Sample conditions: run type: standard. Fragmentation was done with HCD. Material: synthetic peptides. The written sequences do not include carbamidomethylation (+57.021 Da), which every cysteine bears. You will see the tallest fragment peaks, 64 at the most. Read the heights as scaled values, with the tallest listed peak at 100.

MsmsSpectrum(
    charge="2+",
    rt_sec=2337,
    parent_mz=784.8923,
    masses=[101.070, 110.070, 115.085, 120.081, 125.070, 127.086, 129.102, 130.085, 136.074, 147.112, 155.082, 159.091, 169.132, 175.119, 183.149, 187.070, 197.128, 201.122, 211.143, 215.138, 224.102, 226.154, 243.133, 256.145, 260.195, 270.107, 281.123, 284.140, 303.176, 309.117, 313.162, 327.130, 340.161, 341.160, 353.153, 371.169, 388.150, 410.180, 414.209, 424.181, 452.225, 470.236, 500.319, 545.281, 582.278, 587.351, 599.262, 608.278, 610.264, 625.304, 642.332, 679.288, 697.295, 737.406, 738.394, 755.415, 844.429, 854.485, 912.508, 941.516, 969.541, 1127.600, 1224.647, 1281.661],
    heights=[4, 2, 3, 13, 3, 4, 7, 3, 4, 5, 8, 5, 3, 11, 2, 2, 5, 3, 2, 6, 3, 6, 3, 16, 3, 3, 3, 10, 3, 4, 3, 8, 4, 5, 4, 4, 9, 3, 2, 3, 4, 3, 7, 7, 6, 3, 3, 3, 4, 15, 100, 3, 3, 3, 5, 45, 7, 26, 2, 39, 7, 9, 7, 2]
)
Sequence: EGTGPWSVLPGGQQR (prob. 99%)
Elemental formula: C68H105N21O22 | Calculated monoisotopic mass: 1567.7743 Da | Intensity explained: 71% | Bond coverage: 11 of 14 | Stretches of unproven order: E1-G2, G11-Q13
Fragment annotation:
ion	m/z
y6	642.332
y7	755.415
y9	941.516
y8	854.485
internal PW-CO	256.145
y6-NH3	625.304
y1	175.119
internal PW	284.140
y10	1127.600
b4-H2O	327.130
internal GP	155.082
y11	1224.647
y5	545.281
imm. W	159.091
internal GPW	341.160
y7-NH3	738.394
internal PWS	371.169
internal PGGQ	340.161
b6-H2O	610.264
internal GP-CO	127.086
imm. Q	101.070
b5-H2O	424.181
y2	303.176
b7-H2O	697.295
b3-H2O	270.107
internal LP-CO	183.149
b2	187.070
internal LP	211.143
y12	1281.661
y3-NH3	414.209